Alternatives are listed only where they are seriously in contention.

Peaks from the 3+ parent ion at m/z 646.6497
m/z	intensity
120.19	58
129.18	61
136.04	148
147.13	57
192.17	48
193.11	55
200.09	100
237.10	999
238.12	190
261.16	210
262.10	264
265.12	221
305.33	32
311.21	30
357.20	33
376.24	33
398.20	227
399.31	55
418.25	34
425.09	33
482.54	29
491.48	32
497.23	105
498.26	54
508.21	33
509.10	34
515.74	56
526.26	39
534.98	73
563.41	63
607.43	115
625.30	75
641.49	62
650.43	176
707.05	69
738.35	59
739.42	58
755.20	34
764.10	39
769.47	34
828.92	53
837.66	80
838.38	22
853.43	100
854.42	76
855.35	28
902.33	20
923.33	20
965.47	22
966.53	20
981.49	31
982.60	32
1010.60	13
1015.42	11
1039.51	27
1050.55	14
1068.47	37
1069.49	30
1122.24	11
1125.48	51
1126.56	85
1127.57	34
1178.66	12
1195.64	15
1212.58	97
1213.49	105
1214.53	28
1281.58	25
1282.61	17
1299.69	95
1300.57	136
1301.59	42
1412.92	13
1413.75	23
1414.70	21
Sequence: TYFNLSSGSQDLQVHGGK (50%); TYFNLSSGSQDIQVHGGK (50%)
The I/L forms fit the peaks equally well.
Measured neutral mass: 1936.927 Da
Identified fragments, assuming the first: 120.19 -> F immonium; 129.18 -> y1-H2O; 136.04 -> Y immonium; 147.13 -> y1; 200.09 -> y4++; 237.10 -> a2; 261.16 -> y3; 265.12 -> b2; 398.20 -> y4; 399.31 -> y4 isotope; 491.48 -> y9++; 497.23 -> y5; 508.21 -> b4-H2O; 526.26 -> b4; 563.41 -> y11++; 625.30 -> y6; 650.43 -> y13++; 707.05 -> y14++; 738.35 -> y7; 764.10 -> y15++; 837.66 -> y16++; 853.43 -> y8; 981.49 -> y9; 1125.48 -> y11; 1212.58 -> y12; 1281.58 -> y13-H2O; 1282.61 -> y13-H2O isotope; 1299.69 -> y13

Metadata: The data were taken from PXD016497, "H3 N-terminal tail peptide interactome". In terms of species, the sample is from Xenopus laevis. Experimental condition: material: egg extract; extract: biotinylated H3.3 N-terminal tail peptide pull-down, streptavidin beads. The proteins underwent trypsin digestion. Spectra were acquired by HCD fragmentation; the instrument was Orbitrap Fusion. MS2 resolution: low (0.5 m/z tolerance).